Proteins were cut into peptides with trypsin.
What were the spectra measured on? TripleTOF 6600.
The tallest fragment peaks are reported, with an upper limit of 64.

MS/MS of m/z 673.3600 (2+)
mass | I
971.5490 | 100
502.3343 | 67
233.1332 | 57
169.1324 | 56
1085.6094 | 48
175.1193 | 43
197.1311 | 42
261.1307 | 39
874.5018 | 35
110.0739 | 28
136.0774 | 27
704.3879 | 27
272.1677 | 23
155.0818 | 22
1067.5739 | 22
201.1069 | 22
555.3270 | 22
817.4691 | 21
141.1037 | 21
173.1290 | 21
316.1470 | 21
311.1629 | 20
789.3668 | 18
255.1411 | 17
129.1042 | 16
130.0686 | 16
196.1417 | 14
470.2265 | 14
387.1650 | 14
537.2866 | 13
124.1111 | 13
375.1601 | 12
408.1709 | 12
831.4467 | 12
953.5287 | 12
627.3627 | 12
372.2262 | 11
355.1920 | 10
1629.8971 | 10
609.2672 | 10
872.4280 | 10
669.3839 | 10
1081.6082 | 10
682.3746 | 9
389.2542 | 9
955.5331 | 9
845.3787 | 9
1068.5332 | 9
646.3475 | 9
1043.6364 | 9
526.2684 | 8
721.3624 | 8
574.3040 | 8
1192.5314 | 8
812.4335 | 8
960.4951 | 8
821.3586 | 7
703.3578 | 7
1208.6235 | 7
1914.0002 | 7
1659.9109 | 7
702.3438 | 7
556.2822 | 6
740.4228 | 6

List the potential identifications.
* M(+15.99)INPGLSDLLTR: 99%

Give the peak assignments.
  155.0818 int. PG
  175.1193 y(1)
  233.1332 a(2)
  261.1307 b(2)
  372.2262 y(3)-17
  389.2542 y(3)
  470.2265 int. PGLSD
  502.3343 y(4)
  704.3879 y(6)
  817.4691 y(7)
  874.5018 y(8)
  953.5287 y(9)-18
  971.5490 y(9)
  1067.5739 y(10)-18
  1085.6094 y(10)

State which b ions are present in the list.
b2.

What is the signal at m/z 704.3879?
Ion y(6) is the peak at m/z 704.3879: the last 6 residues (SDLLTR), charge 1+.

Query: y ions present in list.
y1, y3, y4, y6, y7, y8, y9 and y10.